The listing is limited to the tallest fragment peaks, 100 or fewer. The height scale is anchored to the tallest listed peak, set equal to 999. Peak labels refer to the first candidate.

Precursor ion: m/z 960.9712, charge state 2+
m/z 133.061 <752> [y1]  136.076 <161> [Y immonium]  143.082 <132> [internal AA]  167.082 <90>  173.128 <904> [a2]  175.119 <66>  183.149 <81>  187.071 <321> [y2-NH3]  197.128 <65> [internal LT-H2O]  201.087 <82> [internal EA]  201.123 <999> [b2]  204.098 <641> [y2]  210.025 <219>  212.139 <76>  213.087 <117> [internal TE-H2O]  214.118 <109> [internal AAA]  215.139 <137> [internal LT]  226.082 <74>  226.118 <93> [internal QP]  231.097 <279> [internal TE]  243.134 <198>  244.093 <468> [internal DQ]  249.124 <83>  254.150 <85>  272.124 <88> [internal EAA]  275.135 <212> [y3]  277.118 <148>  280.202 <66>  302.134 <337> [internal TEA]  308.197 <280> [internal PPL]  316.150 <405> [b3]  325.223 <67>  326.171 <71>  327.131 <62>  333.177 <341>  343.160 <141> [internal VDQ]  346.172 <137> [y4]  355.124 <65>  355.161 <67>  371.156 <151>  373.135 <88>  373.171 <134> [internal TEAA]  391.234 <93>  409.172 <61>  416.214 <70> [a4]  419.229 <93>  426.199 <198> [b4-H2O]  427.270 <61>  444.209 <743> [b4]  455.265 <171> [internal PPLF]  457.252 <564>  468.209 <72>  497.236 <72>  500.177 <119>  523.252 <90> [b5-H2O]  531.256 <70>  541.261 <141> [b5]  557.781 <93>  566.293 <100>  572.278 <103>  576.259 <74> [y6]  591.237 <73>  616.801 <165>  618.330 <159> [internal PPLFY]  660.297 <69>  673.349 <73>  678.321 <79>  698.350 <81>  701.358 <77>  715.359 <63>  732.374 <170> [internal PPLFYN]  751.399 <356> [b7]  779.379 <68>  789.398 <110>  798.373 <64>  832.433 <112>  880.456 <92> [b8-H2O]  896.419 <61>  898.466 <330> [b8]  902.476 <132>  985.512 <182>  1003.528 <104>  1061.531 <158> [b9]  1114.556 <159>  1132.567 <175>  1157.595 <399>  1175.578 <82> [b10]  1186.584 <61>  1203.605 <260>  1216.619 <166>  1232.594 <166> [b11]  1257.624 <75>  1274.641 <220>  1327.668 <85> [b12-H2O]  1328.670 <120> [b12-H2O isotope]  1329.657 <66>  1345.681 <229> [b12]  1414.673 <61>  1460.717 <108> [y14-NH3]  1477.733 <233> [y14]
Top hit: TVDQPPLFYNGLTEAAAN [99%]
Monoisotopic mass: 1919.9265 Da
Protein: Opine dehydrogenase domain-containing protein (PLOB_00047653, A0ABN8PTI7)
Measured neutral mass: 1919.928 Da
Residues the ladder does not order: T1-V2, P6-L7, T13-E14

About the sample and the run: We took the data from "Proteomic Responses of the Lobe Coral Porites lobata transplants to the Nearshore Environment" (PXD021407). organism=Porites lobata. Sample details: material: coral fragment; extract: host S9 post-mitochondrial protein fraction, tryptic digest. The protease here was trypsin. The peptide ions were fragmented by HCD; the mass spectrometer was Q Exactive.